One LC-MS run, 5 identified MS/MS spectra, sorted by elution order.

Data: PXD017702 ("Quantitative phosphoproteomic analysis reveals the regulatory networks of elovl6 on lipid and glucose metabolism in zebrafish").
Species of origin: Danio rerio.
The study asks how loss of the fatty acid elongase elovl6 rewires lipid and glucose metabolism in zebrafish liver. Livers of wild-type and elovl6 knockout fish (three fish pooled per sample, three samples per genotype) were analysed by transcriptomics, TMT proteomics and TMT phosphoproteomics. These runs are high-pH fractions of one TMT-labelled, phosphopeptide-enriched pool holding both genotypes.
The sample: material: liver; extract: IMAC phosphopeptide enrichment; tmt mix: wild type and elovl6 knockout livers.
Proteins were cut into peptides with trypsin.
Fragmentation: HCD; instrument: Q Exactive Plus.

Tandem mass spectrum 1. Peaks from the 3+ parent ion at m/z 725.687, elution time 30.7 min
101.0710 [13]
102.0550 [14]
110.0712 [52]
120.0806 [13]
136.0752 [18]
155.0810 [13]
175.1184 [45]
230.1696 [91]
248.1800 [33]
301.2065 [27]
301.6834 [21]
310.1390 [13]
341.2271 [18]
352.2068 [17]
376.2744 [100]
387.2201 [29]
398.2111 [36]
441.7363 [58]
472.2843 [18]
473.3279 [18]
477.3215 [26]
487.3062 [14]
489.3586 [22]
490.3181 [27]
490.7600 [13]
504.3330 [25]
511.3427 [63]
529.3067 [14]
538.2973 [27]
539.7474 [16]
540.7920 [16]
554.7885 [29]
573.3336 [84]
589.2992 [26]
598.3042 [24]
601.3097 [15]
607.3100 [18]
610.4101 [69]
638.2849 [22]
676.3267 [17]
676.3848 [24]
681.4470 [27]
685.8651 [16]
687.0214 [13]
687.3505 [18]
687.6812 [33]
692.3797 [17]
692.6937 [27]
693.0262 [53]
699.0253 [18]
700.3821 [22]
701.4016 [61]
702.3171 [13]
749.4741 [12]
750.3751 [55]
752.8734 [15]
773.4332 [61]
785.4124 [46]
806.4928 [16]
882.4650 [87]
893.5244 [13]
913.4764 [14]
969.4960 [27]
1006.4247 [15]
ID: [TMT6plex]-RFS[Phospho]TYNQSPPDTPSLR [very likely, 90%]; or [TMT6plex]-RFST[Phospho]YNQSPPDTPSLR [long shot, 10%]
Molecular formula: C89[13C]4H145N25[15N]O32P
Explained intensity: 38%
Backbone bonds with an ion: 7 of 15
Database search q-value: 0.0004
Peaks accounted for for the first candidate:
101.0710 [13] [immonium Q]
102.0550 [14] [none]
110.0712 [52] [none]
120.0806 [13] [immonium F]
136.0752 [18] [immonium Y]
155.0810 [13] [none]
175.1184 [45] [y1]
230.1696 [91] [intact tag]
248.1800 [33] [none]
301.2065 [27] [none]
301.6834 [21] [b3-H3PO4^2+]
310.1390 [13] [int PPD]
341.2271 [18] [none]
352.2068 [17] [b4-H3PO4^2+]
376.2744 [100] [none]
387.2201 [29] [none]
398.2111 [36] [none]
441.7363 [58] [y8^2+]
472.2843 [18] [y4]
473.3279 [18] [none]
477.3215 [26] [none]
487.3062 [14] [none]
489.3586 [22] [none]
490.3181 [27] [none]
490.7600 [13] [b6-H3PO4^2+]
504.3330 [25] [none]
511.3427 [63] [none]
529.3067 [14] [none]
538.2973 [27] [none]
539.7474 [16] [b6^2+]
540.7920 [16] [none]
554.7885 [29] [b7-H3PO4^2+]
573.3336 [84] [y5]
589.2992 [26] [none]
598.3042 [24] [b8-H3PO4^2+]
601.3097 [15] [none]
607.3100 [18] [none]
610.4101 [69] [none]
638.2849 [22] [b8-H2O^2+]
676.3267 [17] [none]
676.3848 [24] [none]
681.4470 [27] [none]
685.8651 [16] [none]
687.0214 [13] [none]
687.3505 [18] [none]
687.6812 [33] [none]
692.3797 [17] [none]
692.6937 [27] [none]
693.0262 [53] [prec-H3PO4^3+]
699.0253 [18] [none]
700.3821 [22] [none]
701.4016 [61] [none]
702.3171 [13] [none]
749.4741 [12] [none]
750.3751 [55] [none]
752.8734 [15] [b11-H3PO4^2+]
773.4332 [61] [none]
785.4124 [46] [y7]
806.4928 [16] [none]
882.4650 [87] [y8]
893.5244 [13] [none]
913.4764 [14] [none]
969.4960 [27] [y9]
1006.4247 [15] [none]

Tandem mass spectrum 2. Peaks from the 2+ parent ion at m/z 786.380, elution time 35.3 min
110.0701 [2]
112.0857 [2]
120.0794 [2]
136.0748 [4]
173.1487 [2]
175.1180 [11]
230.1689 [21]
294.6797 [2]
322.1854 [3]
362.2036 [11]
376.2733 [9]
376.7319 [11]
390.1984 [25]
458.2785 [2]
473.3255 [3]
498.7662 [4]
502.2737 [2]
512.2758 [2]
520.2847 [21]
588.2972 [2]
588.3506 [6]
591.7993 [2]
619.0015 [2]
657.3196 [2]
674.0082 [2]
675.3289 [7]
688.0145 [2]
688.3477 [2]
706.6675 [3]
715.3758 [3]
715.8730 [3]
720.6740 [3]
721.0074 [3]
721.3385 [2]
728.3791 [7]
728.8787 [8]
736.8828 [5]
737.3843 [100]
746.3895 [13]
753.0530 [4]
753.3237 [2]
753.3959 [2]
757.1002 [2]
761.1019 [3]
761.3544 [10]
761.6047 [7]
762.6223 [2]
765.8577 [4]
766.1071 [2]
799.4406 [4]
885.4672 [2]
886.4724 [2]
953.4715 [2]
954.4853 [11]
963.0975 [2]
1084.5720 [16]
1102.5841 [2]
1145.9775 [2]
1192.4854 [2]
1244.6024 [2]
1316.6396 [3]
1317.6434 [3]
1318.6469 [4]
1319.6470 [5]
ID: [TMT6plex]-C[Carbamidomethyl]PTSPLS[Phospho]PTFR [near certain, 99%]
Molecular formula: C63[13C]4H108N16[15N]O22PS
Explained intensity: 59%
Backbone bonds with an ion: 7 of 10
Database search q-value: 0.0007
Peaks accounted for:
110.0701 [2] [none]
112.0857 [2] [immonium R-NH3]
120.0794 [2] [immonium F]
136.0748 [4] [none]
173.1487 [2] [none]
175.1180 [11] [y1]
230.1689 [21] [intact tag]
294.6797 [2] [none]
322.1854 [3] [y2]
362.2036 [11] [a1]
376.2733 [9] [none]
376.7319 [11] [none]
390.1984 [25] [b1]
458.2785 [2] [none]
473.3255 [3] [none]
498.7662 [4] [none]
502.2737 [2] [y4-H2O]
512.2758 [2] [none]
520.2847 [21] [y4]
588.2972 [2] [b3]
588.3506 [6] [none]
591.7993 [2] [none]
619.0015 [2] [none]
657.3196 [2] [b4-H2O]
674.0082 [2] [none]
675.3289 [7] [b4]
688.0145 [2] [none]
688.3477 [2] [none]
706.6675 [3] [none]
715.3758 [3] [none]
715.8730 [3] [none]
720.6740 [3] [none]
721.0074 [3] [none]
721.3385 [2] [none]
728.3791 [7] [none]
728.8787 [8] [none]
736.8828 [5] [none]
737.3843 [100] [prec-H3PO4^2+]
746.3895 [13] [none]
753.0530 [4] [none]
753.3237 [2] [none]
753.3959 [2] [none]
757.1002 [2] [none]
761.1019 [3] [none]
761.3544 [10] [none]
761.6047 [7] [none]
762.6223 [2] [none]
765.8577 [4] [none]
766.1071 [2] [none]
799.4406 [4] [y7-H3PO4]
885.4672 [2] [b6]
886.4724 [2] [y8-H3PO4]
953.4715 [2] [none]
954.4853 [11] [b7-H3PO4]
963.0975 [2] [none]
1084.5720 [16] [y10-H3PO4]
1102.5841 [2] [none]
1145.9775 [2] [none]
1192.4854 [2] [none]
1244.6024 [2] [none]
1316.6396 [3] [none]
1317.6434 [3] [none]
1318.6469 [4] [none]
1319.6470 [5] [none]

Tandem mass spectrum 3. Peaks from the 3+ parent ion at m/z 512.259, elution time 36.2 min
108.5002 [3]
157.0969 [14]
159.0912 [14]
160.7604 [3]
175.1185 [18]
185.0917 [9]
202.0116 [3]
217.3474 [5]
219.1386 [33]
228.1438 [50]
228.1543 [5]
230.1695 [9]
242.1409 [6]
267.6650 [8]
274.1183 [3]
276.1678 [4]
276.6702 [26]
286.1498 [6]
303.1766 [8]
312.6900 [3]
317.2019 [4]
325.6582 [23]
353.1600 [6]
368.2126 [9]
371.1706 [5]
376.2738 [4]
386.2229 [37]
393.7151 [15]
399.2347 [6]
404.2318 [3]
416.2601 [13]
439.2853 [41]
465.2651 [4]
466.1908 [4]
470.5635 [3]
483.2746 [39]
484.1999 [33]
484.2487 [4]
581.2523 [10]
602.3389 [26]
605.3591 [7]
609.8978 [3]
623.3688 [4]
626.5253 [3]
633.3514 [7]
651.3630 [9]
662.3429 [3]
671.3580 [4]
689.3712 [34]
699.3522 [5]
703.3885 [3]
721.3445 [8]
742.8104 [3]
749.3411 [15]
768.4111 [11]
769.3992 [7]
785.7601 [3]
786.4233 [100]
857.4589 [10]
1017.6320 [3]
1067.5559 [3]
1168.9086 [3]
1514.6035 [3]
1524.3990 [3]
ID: [TMT6plex]-SS[Phospho]PPAPSWLQR [near certain, 98%]
Molecular formula: C63[13C]4H105N17[15N]O21P
Explained intensity: 62%
Backbone bonds with an ion: 10 of 10
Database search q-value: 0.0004
Peaks accounted for:
108.5002 [3] [none]
157.0969 [14] [int PS-CO]
159.0912 [14] [immonium W]
160.7604 [3] [none]
175.1185 [18] [y1]
185.0917 [9] [int PS]
202.0116 [3] [none]
217.3474 [5] [none]
219.1386 [33] [none]
228.1438 [50] [none]
228.1543 [5] [none]
230.1695 [9] [intact tag]
242.1409 [6] [none]
267.6650 [8] [none]
274.1183 [3] [int SW]
276.1678 [4] [none]
276.6702 [26] [none]
286.1498 [6] [y2-NH3]
303.1766 [8] [y2]
312.6900 [3] [none]
317.2019 [4] [b1]
325.6582 [23] [none]
353.1600 [6] [int PSW-H2O]
368.2126 [9] [none]
371.1706 [5] [int PSW]
376.2738 [4] [none]
386.2229 [37] [b2-H3PO4]
393.7151 [15] [y6^2+]
399.2347 [6] [y3-NH3]
404.2318 [3] [none]
416.2601 [13] [y3]
439.2853 [41] [none]
465.2651 [4] [none]
466.1908 [4] [b2-H2O]
470.5635 [3] [none]
483.2746 [39] [b3-H3PO4]
484.1999 [33] [b2]
484.2487 [4] [none]
581.2523 [10] [b3]
602.3389 [26] [y4]
605.3591 [7] [none]
609.8978 [3] [none]
623.3688 [4] [none]
626.5253 [3] [none]
633.3514 [7] [none]
651.3630 [9] [b5-H3PO4]
662.3429 [3] [none]
671.3580 [4] [y5-H2O]
689.3712 [34] [y5]
699.3522 [5] [none]
703.3885 [3] [none]
721.3445 [8] [a5]
742.8104 [3] [none]
749.3411 [15] [b5]
768.4111 [11] [y6-H2O]
769.3992 [7] [y6-NH3]
785.7601 [3] [none]
786.4233 [100] [y6]
857.4589 [10] [y7]
1017.6320 [3] [none]
1067.5559 [3] [none]
1168.9086 [3] [none]
1514.6035 [3] [none]
1524.3990 [3] [none]

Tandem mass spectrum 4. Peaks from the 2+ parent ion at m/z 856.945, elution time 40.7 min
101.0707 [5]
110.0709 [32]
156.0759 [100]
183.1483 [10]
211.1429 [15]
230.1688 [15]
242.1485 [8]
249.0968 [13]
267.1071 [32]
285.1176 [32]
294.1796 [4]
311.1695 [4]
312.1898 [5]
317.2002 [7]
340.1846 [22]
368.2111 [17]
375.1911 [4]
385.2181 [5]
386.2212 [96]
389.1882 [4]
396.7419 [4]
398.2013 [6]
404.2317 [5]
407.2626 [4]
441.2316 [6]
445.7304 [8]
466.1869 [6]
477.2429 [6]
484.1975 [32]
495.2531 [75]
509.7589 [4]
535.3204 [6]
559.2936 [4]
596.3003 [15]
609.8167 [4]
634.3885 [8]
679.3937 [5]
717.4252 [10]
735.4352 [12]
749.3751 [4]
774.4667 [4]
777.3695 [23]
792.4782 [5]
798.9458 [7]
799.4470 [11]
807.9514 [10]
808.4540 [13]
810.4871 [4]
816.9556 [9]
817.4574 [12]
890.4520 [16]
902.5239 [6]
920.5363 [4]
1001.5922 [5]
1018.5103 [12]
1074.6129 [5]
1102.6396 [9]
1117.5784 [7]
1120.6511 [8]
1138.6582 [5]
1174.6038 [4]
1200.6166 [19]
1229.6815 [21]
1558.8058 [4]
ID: [TMT6plex]-SS[Phospho]PPVIQVTPLEH [near certain, 98%]
Molecular formula: C71[13C]4H123N17[15N]O25P
Explained intensity: 79%
Backbone bonds with an ion: 10 of 12
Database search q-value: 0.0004
Peaks accounted for:
101.0707 [5] [immonium Q]
110.0709 [32] [immonium H]
156.0759 [100] [y1]
183.1483 [10] [int PL-CO]
211.1429 [15] [int PL]
230.1688 [15] [intact tag]
242.1485 [8] [int IQ]
249.0968 [13] [none]
267.1071 [32] [y2-H2O]
285.1176 [32] [y2]
294.1796 [4] [int PPV]
311.1695 [4] [none]
312.1898 [5] [int TPL]
317.2002 [7] [b1]
340.1846 [22] [int PLE]
368.2111 [17] [none]
375.1911 [4] [none]
385.2181 [5] [none]
386.2212 [96] [b2-H3PO4]
389.1882 [4] [none]
396.7419 [4] [none]
398.2013 [6] [y3]
404.2317 [5] [none]
407.2626 [4] [int PPVI]
441.2316 [6] [int TPLE]
445.7304 [8] [none]
466.1869 [6] [b2-H2O]
477.2429 [6] [y4-H2O]
484.1975 [32] [b2]
495.2531 [75] [y4]
509.7589 [4] [none]
535.3204 [6] [int PPVIQ]
559.2936 [4] [none]
596.3003 [15] [y5]
609.8167 [4] [none]
634.3885 [8] [int PPVIQV]
679.3937 [5] [b5-H3PO4]
717.4252 [10] [none]
735.4352 [12] [none]
749.3751 [4] [a5]
774.4667 [4] [none]
777.3695 [23] [b5]
792.4782 [5] [b6-H3PO4]
798.9458 [7] [none]
799.4470 [11] [none]
807.9514 [10] [prec-H3PO4^2+]
808.4540 [13] [prec-H3PO4^2+ M+1]
810.4871 [4] [none]
816.9556 [9] [none]
817.4574 [12] [none]
890.4520 [16] [b6]
902.5239 [6] [none]
920.5363 [4] [b7-H3PO4]
1001.5922 [5] [none]
1018.5103 [12] [b7]
1074.6129 [5] [none]
1102.6396 [9] [none]
1117.5784 [7] [b8]
1120.6511 [8] [b9-H3PO4]
1138.6582 [5] [none]
1174.6038 [4] [none]
1200.6166 [19] [b9-H2O]
1229.6815 [21] [y11]
1558.8058 [4] [none]

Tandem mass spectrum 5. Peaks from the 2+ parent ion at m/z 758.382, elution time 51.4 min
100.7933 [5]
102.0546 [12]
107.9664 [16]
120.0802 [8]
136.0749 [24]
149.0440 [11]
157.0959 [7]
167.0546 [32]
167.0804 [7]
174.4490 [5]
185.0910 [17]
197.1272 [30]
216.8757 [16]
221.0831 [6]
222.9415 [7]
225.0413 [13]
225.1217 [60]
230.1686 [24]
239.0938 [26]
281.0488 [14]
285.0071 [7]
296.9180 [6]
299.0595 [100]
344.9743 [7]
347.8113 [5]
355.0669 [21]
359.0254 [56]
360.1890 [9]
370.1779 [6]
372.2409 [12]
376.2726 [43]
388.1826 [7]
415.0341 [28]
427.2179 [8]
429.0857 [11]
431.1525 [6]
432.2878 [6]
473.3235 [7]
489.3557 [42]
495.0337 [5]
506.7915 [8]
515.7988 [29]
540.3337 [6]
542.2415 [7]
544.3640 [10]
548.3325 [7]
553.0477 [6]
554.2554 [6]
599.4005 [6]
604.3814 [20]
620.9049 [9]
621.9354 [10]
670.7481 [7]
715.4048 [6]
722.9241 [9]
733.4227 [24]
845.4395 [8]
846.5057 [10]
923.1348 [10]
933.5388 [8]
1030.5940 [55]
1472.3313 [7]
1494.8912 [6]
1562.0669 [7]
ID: [Acetyl]-S[Phospho]LYPSLEDLK[TMT6plex] [near certain, 99%]
Molecular formula: C63[13C]4H108N12[15N]O24P
Explained intensity: 38%
Backbone bonds with an ion: 7 of 9
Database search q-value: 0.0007
Peaks accounted for:
100.7933 [5] [none]
102.0546 [12] [immonium E]
107.9664 [16] [none]
120.0802 [8] [none]
136.0749 [24] [immonium Y]
149.0440 [11] [none]
157.0959 [7] [none]
167.0546 [32] [none]
167.0804 [7] [none]
174.4490 [5] [none]
185.0910 [17] [none]
197.1272 [30] [none]
216.8757 [16] [none]
221.0831 [6] [none]
222.9415 [7] [none]
225.0413 [13] [none]
225.1217 [60] [b2-H3PO4]
230.1686 [24] [intact tag]
239.0938 [26] [none]
281.0488 [14] [none]
285.0071 [7] [none]
296.9180 [6] [none]
299.0595 [100] [none]
344.9743 [7] [none]
347.8113 [5] [none]
355.0669 [21] [none]
359.0254 [56] [none]
360.1890 [9] [none]
370.1779 [6] [none]
372.2409 [12] [none]
376.2726 [43] [y1]
388.1826 [7] [b3-H3PO4]
415.0341 [28] [none]
427.2179 [8] [int PSLE]
429.0857 [11] [none]
431.1525 [6] [none]
432.2878 [6] [none]
473.3235 [7] [none]
489.3557 [42] [y2]
495.0337 [5] [none]
506.7915 [8] [y7-H2O^2+]
515.7988 [29] [y7^2+]
540.3337 [6] [none]
542.2415 [7] [int PSLED]
544.3640 [10] [none]
548.3325 [7] [none]
553.0477 [6] [none]
554.2554 [6] [none]
599.4005 [6] [none]
604.3814 [20] [y3]
620.9049 [9] [none]
621.9354 [10] [none]
670.7481 [7] [none]
715.4048 [6] [none]
722.9241 [9] [none]
733.4227 [24] [y4]
845.4395 [8] [none]
846.5057 [10] [y5]
923.1348 [10] [none]
933.5388 [8] [y6]
1030.5940 [55] [y7]
1472.3313 [7] [none]
1494.8912 [6] [none]
1562.0669 [7] [none]